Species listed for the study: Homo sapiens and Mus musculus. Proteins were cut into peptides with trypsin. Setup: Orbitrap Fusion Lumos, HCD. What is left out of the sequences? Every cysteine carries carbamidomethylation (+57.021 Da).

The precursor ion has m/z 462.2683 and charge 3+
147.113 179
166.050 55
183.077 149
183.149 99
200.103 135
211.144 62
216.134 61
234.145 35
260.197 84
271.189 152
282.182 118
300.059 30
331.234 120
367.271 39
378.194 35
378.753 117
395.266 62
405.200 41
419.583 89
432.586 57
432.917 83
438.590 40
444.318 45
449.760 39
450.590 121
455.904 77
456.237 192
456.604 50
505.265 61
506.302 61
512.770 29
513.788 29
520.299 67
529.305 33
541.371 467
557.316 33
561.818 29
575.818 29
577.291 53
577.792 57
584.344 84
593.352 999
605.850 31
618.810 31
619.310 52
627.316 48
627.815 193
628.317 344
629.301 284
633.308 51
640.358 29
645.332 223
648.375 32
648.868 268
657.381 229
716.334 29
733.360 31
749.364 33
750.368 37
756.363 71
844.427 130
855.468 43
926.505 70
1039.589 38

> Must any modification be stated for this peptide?
No, there is none to report.

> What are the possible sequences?
AQGTRDSKPIALK
Est. probability: 0.99

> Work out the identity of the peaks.
y1	147.113
b2-NH3	183.077
int. PI-CO	183.149
b2	200.103
int. PI	211.144
int. SK	216.134
y2	260.197
y5 2+	271.189
int. PIA	282.182
y3	331.234
y7 2+	378.753
int. PIAL	395.266
y12 3+	438.590
y4	444.318
y5	541.371
y11-H2O 2+	584.344
y11 2+	593.352
b6	629.301
y12-H2O 2+	648.375
y12-NH3 2+	648.868
y12 2+	657.381
b7	716.334
b8	844.427